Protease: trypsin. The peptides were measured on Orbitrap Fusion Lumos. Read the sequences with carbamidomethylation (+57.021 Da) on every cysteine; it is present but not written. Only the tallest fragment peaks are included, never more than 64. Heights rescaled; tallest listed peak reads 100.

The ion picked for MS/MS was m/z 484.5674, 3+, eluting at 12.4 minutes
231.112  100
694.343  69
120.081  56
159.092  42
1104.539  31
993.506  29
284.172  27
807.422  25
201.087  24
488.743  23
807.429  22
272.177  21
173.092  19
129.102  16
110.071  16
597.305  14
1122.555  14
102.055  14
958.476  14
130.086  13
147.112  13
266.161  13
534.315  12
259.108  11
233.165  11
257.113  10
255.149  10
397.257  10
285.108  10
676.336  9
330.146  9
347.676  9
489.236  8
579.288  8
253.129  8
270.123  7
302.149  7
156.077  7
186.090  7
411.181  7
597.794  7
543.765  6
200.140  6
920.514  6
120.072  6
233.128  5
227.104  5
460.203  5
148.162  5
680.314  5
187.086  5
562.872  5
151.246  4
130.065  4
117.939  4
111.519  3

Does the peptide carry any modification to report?
Yep: cyclisation to pyroglutamate on the N-terminus.

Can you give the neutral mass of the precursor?
1450.680 Da, i.e. (m/z − 1.00728) × 3.

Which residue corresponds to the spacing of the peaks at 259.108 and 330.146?
The spacing comes out at 71.038. That corresponds to alanine (A), residue mass 71.037.

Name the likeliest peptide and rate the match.
(-17.03)-QFAEWICHLHK (confidence 0.99)

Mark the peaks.
102.055 E immonium; 110.071 H immonium; 120.081 F immonium; 129.102 y1-H2O+; 130.086 y1-NH3+; 147.112 y1+; 159.092 W immonium; 173.092 int(AE-CO); 201.087 int(AE); 231.112 a2+; 259.108 b2+; 266.161 y2-H2O+; 284.172 y2+; 302.149 a3+; 330.146 b3+; 347.676 y5++; 397.257 y3+; 411.181 int(ICH); 460.203 int(WIC); 488.743 y7-NH3++; 534.315 y4+; 597.305 y9++; 694.343 y5+; 807.429 y6+; 993.506 y7+; 1104.539 y8-H2O+; 1122.555 y8+

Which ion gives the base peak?
Assignment for m/z 231.112: a2+, i.e. the first 2 residues (QF), charge 1+, minus CO.

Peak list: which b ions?
b2 and b3.

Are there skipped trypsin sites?
No site was missed.